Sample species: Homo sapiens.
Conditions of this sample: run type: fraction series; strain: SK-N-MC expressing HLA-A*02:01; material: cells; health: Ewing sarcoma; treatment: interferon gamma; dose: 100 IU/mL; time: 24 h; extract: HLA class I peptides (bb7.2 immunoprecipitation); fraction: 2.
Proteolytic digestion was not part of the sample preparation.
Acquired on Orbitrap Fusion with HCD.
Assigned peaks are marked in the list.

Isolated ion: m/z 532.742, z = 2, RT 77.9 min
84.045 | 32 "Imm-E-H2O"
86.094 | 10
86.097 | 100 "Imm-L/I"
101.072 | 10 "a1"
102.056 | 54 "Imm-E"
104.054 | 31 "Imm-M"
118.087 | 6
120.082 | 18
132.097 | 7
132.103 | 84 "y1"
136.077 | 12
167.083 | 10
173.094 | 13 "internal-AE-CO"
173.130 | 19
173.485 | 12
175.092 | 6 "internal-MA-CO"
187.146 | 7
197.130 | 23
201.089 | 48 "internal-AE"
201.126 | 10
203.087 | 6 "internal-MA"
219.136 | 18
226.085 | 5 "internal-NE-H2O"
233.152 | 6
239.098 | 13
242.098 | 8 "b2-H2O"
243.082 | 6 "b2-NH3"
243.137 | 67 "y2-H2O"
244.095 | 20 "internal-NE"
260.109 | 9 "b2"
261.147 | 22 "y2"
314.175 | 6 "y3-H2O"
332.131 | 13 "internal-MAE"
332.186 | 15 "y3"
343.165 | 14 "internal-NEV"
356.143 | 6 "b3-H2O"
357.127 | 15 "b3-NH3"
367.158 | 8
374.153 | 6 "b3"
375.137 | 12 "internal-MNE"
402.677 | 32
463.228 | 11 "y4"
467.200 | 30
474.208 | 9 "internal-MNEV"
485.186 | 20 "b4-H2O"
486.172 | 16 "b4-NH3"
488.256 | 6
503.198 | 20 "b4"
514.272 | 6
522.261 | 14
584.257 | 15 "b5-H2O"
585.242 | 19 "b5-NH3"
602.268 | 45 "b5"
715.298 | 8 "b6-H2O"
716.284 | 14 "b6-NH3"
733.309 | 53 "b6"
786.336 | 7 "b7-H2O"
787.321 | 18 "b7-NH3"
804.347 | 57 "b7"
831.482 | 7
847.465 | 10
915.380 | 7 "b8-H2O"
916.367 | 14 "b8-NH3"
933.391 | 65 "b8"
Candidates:
1) QMNEVMAEL | 0.99
PTMs: none
Elemental formula: C43H73N11O16S2
Theoretical neutral mass: 1063.4678 Da
Intensity explained: 78%
Taxon: Homo sapiens